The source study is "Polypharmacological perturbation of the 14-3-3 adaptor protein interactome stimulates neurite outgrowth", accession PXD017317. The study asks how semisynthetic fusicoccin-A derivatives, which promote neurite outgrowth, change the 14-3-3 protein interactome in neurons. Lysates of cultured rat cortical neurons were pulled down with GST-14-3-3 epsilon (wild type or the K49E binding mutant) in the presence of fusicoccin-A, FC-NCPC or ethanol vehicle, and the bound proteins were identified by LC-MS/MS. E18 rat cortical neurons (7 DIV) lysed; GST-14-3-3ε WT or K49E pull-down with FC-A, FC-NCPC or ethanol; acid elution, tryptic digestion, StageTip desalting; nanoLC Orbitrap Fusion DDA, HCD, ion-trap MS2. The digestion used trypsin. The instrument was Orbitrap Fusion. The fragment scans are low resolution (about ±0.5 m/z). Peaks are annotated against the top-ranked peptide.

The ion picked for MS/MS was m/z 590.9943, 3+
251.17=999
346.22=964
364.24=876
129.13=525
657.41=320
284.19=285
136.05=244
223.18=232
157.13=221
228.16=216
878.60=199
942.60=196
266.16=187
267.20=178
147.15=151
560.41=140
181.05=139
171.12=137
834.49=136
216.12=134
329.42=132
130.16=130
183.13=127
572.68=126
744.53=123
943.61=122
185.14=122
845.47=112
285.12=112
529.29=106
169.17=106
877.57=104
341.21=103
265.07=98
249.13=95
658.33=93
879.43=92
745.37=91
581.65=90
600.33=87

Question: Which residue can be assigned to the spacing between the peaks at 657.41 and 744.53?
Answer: Between the peaks lies a gap of 87.12, matching serine (S), for which the residue mass is 87.03.

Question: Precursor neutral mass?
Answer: 1769.961 Da, i.e. (m/z − 1.00728) × 3.

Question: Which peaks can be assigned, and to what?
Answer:
- 147.15: y1+
- 560.41: y5+
- 657.41: y6+
- 329.42: y6++
- 744.53: y7+
- 845.47: y8+
- 942.60: y9+
- 129.13: y1-H2O+
- 216.12: b2+ or b4++
- 658.33: y6+ iso1
- 943.61: y9+ iso1

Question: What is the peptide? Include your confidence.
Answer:
1. SKQSPISTPTSPGSLRK, probability 99%